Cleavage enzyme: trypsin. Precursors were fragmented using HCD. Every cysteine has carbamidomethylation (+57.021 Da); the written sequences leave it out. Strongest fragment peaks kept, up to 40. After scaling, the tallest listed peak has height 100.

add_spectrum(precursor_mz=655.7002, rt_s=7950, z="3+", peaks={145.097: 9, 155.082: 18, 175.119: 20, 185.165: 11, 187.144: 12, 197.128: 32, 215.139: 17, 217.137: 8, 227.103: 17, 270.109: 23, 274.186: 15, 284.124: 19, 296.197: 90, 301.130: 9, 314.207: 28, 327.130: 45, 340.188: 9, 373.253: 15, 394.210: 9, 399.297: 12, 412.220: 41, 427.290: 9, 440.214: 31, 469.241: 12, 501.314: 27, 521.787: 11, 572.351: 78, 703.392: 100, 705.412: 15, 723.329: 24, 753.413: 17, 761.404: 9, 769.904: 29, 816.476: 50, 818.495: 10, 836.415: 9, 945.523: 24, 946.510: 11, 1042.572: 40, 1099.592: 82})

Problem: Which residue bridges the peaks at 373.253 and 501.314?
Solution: They sit 128.061 apart, and that matches glutamine (Q) (residue mass 128.059).

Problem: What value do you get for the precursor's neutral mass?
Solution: 1964.079 Da, from (m/z − 1.00728) × 3.

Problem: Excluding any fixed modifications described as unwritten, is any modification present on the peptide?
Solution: Modifications to report: none.

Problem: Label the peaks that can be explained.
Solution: 175.12 (y1), 274.19 (y2), 373.25 (y3), 501.31 (y4), 572.35 (y5), 703.39 (y6), 816.48 (y7), 945.52 (y8), 1042.57 (y9), 521.79 (y9++), 1099.59 (y10), 769.90 (y15++), 215.14 (b2), 314.21 (b3), 427.29 (b4), 753.41 (b8), 197.13 (b2-H2O), 296.20 (b3-H2O), 187.14 (a2), 399.30 (a4), 155.08 (internal PG), 227.10 (internal PE), 270.11 (internal PGD), 284.12 (internal GPE), 327.13 (internal PGDG), 340.19 (internal PEI), 440.21 (internal PGDGI)

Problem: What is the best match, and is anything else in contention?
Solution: LTVIPGDGIGPEIMAQVVR (99%)

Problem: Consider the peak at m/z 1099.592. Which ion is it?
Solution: m/z 1099.592 is labelled y10, which refers to the last 10 residues (GPEIMAQVVR), charge 1+.

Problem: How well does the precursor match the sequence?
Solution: m/z calculated: 655.6994. Resulting error: +1.2 ppm.

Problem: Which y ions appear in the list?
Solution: y1, y2, y3, y4, y5, y6, y7, y8, y9, y10 and y15.

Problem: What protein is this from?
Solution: 3-isopropylmalate dehydrogenase (leuB, Q6MNJ0, Bdellovibrio bacteriovorus), residues 4 to 22.